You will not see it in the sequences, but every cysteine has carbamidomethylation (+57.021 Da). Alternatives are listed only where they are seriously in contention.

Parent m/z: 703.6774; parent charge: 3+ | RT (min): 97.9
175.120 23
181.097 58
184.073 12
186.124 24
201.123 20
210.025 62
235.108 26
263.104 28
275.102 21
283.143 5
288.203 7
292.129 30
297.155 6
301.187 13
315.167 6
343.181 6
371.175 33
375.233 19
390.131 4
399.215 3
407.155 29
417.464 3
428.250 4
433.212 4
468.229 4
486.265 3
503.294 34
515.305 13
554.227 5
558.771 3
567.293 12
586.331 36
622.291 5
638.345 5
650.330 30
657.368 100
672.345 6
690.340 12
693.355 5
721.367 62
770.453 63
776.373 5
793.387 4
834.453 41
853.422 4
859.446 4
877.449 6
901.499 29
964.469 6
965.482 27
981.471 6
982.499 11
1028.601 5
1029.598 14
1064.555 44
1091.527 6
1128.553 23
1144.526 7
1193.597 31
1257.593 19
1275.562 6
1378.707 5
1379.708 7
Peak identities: 175.12: y1 | 275.10: b2-17 | 288.20: y2 | 292.13: b2 | 297.16: int(GKE-18) | 315.17: int(GKE) | 375.23: y3 | 390.13: b3-17 | 407.16: b3 | 428.25: int(LGKE) | 486.27: y4-17 | 503.29: y4 | 554.23: b4 | 586.33: y5-64 | 650.33: y5 | 657.37: y6-64 | 693.36: y11^2 | 721.37: y6 | 770.45: y7-64 | 834.45: y7 | 901.50: y8-64 | 964.47: y16-18^2 | 965.48: y8 | 981.47: b8 | 1064.56: y9-64 | 1128.55: y9 | 1144.53: b9 | 1193.60: y10-64 | 1257.59: y10 | 1275.56: b10 | 1378.71: y12-64 | 1379.71: y12-64 M+1
Peptide candidates:
* YQDFLGKEYMIAM(+15.99)QSLR | 0.99
Mods: oxidation on M13 | Elemental formula: C94H145N23O28S2 | Calculated mass: 2108.0071 Da | Explained intensity: 64% | Backbone bonds with an ion: 14 of 16 | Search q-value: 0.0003 | Observed mass: 2108.010 Da | Residues whose order the peaks leave open: Y1-Q2, L5-G6

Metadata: This sample is of Salmo salar origin. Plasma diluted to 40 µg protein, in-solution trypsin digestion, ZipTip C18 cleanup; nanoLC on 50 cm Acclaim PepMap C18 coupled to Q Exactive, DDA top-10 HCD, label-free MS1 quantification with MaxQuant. Sample conditions: material: blood plasma. enzyme=trypsin. Measurements were performed with Q Exactive as the instrument.